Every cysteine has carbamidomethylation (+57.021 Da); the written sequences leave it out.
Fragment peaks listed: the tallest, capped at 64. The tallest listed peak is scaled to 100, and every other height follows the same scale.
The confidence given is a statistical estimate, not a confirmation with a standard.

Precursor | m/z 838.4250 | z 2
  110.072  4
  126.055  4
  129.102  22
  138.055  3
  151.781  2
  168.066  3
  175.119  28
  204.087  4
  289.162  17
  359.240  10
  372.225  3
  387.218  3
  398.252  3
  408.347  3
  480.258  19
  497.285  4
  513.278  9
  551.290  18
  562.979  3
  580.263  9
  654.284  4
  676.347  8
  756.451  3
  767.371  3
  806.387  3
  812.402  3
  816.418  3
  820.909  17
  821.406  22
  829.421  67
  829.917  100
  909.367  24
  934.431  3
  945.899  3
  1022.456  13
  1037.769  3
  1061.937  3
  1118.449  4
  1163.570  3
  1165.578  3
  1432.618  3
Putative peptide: QLRDTKEEMGELAR
Certainty: 0.90
Chemical formula: C68H118N22O25S
Monoisotopic mass: 1674.8359 Da
Mass error: -0.3 ppm
Matched intensity: 50%
Bonds covered: 6 of 13
Stretches of unproven order: Q1-R3, T5-K6, M9-E11, L12-A13
Assigned peaks:
  110.072  4 unknown
  126.055  4 unknown
  129.102  22 unknown
  138.055  3 unknown
  151.781  2 unknown
  168.066  3 unknown
  175.119  28 y1
  204.087  4 unknown
  289.162  17 unknown
  359.240  10 y3
  372.225  3 unknown
  387.218  3 unknown
  398.252  3 b3
  408.347  3 unknown
  480.258  19 unknown
  497.285  4 unknown
  513.278  9 b4
  551.290  18 unknown
  562.979  3 unknown
  580.263  9 unknown
  654.284  4 unknown
  676.347  8 y6
  756.451  3 unknown
  767.371  3 unknown
  806.387  3 unknown
  812.402  3 unknown
  816.418  3 unknown
  820.909  17 unknown
  821.406  22 unknown
  829.421  67 precursor-H2O++
  829.917  100 precursor-NH3++
  909.367  24 unknown
  934.431  3 y8
  945.899  3 unknown
  1022.456  13 unknown
  1037.769  3 unknown
  1061.937  3 unknown
  1118.449  4 unknown
  1163.570  3 y10
  1165.578  3 unknown
  1432.618  3 unknown

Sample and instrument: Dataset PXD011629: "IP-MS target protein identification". Sample details: material: SDS-PAGE gel band of immunoprecipitate; treatment: immunoprecipitation with monoclonal antibody; extract: antibody pull-down, in-gel digest. Digestion protease: trypsin. For these spectra the fragmentation method was HCD.